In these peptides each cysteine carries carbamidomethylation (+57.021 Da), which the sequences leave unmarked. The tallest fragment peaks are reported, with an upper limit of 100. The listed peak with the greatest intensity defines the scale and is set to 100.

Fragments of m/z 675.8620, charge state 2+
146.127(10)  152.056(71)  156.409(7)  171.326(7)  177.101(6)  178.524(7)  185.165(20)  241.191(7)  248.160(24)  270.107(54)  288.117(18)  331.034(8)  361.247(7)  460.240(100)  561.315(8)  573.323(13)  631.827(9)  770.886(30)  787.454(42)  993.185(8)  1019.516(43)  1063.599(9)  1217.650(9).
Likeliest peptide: ASEYLLTLPDTK, probability 90%
Modified residues: none; Chemical formula: C61H99N13O21; Theoretical neutral mass: 1349.7078 Da; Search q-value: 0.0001; Protein: YEATS domain-containing protein (CELE_Y105E8B.7, Q9NF15); Protein positions: 224-235; Precursor neutral mass: 1349.709 Da; Order not fixed by the main ion series: A1-E3, Y4-L5, L6-T7, P9-D10, T11-K12
Matched peaks: 248.16 (y2), 270.11 (b3-18), 288.12 (b3), 460.24 (y4), 573.32 (y5), 631.83 (y11-17^2), 787.45 (y7), 1063.60 (y9)

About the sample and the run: This one is from Caenorhabditis elegans. Conditions of this sample: material: whole worm lysate, RNA bait pulldown; time: gravid adult; medium: NGM plates with E. coli HB101. Proteolysis was carried out with trypsin. Instrument used: Q Exactive. Fragments with a clear isotope pattern were recalculated as singly charged ions.